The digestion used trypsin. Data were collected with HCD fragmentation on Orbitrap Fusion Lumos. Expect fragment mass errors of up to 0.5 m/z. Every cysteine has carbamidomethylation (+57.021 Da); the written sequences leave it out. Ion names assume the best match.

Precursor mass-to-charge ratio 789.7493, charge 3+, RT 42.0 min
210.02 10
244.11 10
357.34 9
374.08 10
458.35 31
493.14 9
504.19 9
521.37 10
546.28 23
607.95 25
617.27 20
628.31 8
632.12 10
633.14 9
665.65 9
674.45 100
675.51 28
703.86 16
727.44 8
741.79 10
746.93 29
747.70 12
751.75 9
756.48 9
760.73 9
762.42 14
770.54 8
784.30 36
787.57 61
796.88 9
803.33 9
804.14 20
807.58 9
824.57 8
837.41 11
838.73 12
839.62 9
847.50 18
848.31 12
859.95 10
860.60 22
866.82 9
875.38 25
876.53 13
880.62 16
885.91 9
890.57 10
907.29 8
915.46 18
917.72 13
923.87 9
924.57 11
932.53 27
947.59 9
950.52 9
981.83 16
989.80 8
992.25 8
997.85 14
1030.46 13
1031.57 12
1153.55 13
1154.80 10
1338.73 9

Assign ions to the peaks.
546.28 y6 | 617.27 y7 | 674.45 y8 | 787.57 y9 | 915.46 y10 | 458.35 y10^2+ | 1030.46 y11 | 607.95 y13^2+ | 746.93 y15^2+ | 803.33 y16^2+ | 859.95 y17^2+ | 923.87 y18^2+ | 997.85 y19^2+ | 374.08 b4 | 521.37 b5 | 762.42 b7 | 875.38 b8 | 1153.55 b10 | 989.80 b19^2+ | 244.11 y2-H2O | 770.54 y9-NH3 | 504.19 b5-NH3 | 665.65 y14^2+ or y19^3+ | 847.50 b15^2+ or a8 | 675.51 y8 iso1 | 876.53 b8 iso1

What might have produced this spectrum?
SGDNFKLIYDLADKLGAGVGASR
Match probability: 0.99
Other candidates: -

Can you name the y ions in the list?
y6, y7, y8, y9, y10, y11, y13, y15, y16, y17, y18 and y19.

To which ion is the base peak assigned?
The annotation at m/z 674.45 is y8, which stands for the last 8 residues (GAGVGASR), charge 1+.

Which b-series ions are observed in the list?
b4, b5, b7, b8, b10 and b19.